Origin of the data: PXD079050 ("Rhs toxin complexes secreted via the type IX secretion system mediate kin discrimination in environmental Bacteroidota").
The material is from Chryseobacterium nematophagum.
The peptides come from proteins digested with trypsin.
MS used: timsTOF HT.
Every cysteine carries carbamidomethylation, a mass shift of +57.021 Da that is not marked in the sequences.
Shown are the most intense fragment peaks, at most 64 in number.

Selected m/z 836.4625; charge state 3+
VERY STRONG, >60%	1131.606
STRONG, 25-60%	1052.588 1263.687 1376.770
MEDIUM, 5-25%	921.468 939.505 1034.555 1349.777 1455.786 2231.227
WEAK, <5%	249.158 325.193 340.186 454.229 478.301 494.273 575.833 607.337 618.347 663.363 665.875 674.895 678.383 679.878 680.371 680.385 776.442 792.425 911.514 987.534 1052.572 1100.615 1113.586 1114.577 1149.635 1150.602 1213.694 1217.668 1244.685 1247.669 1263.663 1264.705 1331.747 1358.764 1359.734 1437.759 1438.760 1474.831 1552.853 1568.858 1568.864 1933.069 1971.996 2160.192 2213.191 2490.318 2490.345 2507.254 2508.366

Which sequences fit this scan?
YIANLGHGILPNIPLENAEAFIK (high)

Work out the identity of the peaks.
478.301 is y4, 678.383 is y6, 792.425 is y7, 921.468 is y8, 1034.555 is y9, 1131.606 is y10, 1244.685 is y11, 679.878 is y12^2, 1455.786 is y13, 1568.864 is y14, 1933.069 is y18, 2160.192 is y20, 2231.227 is y21, 939.505 is b9, 1052.588 is b10, 1149.635 is b11, 1263.687 is b12, 1376.770 is b13, 1113.586 is y10-H2O, 1114.577 is y10-NH3, 1437.759 is y13-H2O, 1438.760 is y13-NH3, 2213.191 is y21-H2O, 1358.764 is b13-H2O, 1359.734 is b13-NH3, 680.371 is b13-NH3^2, 249.158 is a2, 911.514 is a9, 340.186 is PLE internal, 454.229 is PLEN internal, 680.385 is y12^2 M+1

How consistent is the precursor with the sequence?
The expected m/z is 836.4601, making the error +2.9 ppm.

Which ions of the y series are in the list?
y4, y6, y7, y8, y9, y10, y11, y12, y13, y14, y18, y20 and y21.

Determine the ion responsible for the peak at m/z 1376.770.
m/z 1376.770 is assigned as b13, that is, the first 13 residues (YIANLGHGILPNI), charge 1+.

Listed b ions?
b9, b10, b11, b12 and b13.